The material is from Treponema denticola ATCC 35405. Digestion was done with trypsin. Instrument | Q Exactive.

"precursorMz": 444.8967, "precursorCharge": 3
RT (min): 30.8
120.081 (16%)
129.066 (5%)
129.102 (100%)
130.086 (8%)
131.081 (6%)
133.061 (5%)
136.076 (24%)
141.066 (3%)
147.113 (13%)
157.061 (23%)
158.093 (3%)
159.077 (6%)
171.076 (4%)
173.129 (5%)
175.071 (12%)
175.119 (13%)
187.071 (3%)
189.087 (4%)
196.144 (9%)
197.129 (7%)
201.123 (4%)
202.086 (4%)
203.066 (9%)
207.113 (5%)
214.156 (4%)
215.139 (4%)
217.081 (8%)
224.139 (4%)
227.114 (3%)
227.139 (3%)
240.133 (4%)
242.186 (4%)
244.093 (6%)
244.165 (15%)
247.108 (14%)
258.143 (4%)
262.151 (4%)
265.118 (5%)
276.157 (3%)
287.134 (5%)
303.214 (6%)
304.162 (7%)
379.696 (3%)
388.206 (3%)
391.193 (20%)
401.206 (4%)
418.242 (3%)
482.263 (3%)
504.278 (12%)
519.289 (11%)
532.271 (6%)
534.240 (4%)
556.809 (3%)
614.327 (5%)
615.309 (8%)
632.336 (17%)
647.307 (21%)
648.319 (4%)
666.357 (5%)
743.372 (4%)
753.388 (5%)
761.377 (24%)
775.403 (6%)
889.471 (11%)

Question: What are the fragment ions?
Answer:
- y2, 304.162
- y3, 391.193
- y4, 504.278
- y5, 632.336
- y6, 761.377
- y7, 889.471
- b2, 203.066
- y2-NH3, 287.134
- y5-H2O, 614.327
- y5-NH3, 615.309
- y6-H2O, 743.372
- y9-H2O++, 556.809
- a2, 175.071

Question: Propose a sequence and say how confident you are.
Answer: SDQLKEQLSRE, 99%
Likely also present: EYTDASFTDRK [z=3] - y1 147.113, y2 303.214, y3 418.242, y4 519.289, y5 666.357, y6 753.388